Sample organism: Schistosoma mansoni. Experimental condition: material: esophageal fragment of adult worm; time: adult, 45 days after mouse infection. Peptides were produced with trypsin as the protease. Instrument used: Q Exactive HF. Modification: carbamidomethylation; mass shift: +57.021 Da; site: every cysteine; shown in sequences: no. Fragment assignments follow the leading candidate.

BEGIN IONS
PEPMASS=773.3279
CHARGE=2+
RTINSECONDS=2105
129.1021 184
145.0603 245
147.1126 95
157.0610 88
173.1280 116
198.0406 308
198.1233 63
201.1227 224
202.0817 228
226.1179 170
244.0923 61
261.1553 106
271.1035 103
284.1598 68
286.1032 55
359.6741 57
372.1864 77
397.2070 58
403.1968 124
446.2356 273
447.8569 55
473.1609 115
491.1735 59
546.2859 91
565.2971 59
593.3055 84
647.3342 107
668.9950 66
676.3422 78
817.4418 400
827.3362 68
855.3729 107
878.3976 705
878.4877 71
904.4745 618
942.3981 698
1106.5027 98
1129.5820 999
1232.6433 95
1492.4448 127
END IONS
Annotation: 129.1021: y1-18; 145.0603: b2; 147.1126: y1; 202.0817: b3; 261.1553: y2; 271.1035: b4-18; 372.1864: y3-17; 446.2356: y4; 473.1609: b6-18; 491.1735: b6; 593.3055: y5; 676.3422: y6-64; 855.3729: y7; 878.3976: y8-64; 942.3981: y8
Call: SGGSSDISDM[+15.9949]FGQNK 99%
Elemental formula: C61H96N18O27S | Monoisotopic mass: 1544.6413 Da | Precursor mass error: -0.0 ppm | Matched intensity: 43% | Bonds covered: 9 of 14 | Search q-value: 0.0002 | From protein: MEG-5 (G4LYD1) | Order not fixed by the main ion series: S1-G2, S4-D6, D9-M10, G12-Q13
Likely interfering peptide: LSTDPQSGLTAEQAK (2+, m/z 773.39): 201.1227: b2; 546.2859: y5; 647.3342: y6; 817.4418: y8; 904.4745: y9; 1129.5820: y11